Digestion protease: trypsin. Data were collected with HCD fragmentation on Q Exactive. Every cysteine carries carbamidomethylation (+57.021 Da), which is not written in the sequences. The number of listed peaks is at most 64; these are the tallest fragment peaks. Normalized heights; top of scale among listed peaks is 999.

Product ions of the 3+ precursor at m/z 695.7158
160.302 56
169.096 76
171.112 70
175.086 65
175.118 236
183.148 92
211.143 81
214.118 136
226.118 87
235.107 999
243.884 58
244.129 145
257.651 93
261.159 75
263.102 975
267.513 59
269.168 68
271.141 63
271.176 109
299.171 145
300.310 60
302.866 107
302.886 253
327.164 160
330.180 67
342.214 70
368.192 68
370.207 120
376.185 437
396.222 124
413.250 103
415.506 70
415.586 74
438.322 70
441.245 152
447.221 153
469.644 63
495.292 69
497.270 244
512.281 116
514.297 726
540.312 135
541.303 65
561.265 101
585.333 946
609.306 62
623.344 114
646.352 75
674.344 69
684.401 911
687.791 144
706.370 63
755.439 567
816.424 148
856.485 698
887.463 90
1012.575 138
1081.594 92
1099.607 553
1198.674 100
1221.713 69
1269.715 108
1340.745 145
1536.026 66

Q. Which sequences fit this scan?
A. DFLAGGIAAAVSK[Formyl]TAVAPIER, probability 0.90

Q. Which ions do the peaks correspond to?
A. 175.118 is y1 | 514.297 is y4 | 257.651 is y4²⁺ | 585.333 is y5 | 684.401 is y6 | 755.439 is y7 | 856.485 is y8 | 1012.575 is y9 | 1099.607 is y10 | 1198.674 is y11 | 1269.715 is y12 | 1340.745 is y13 | 263.102 is b2 | 376.185 is b3 | 447.221 is b4 | 561.265 is b6 | 674.344 is b7 | 816.424 is b9 | 887.463 is b10 | 497.270 is y4-NH3 | 1081.594 is y10-H2O | 541.303 is y10-H2O²⁺ | 235.107 is a2 | 646.352 is a7 | 169.096 is int(AP) | 171.112 is int(GI) | 183.148 is int(PI-CO) | 211.143 is int(PI) | 214.118 is int(AAA) | 226.118 is int(SK[Formyl]-H2O) | 244.129 is int(SK[Formyl]) | 261.159 is int(FL) | 299.171 is int(LAGG)

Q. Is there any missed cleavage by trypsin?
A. No site was missed.

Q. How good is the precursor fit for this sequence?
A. Calc. m/z 695.7161, error -0.5 ppm.

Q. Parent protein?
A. ADP/ATP translocase 1 (Slc25a4, P48962), residues 11 to 31.

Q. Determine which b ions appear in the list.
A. b2, b3, b4, b6, b7, b9 and b10.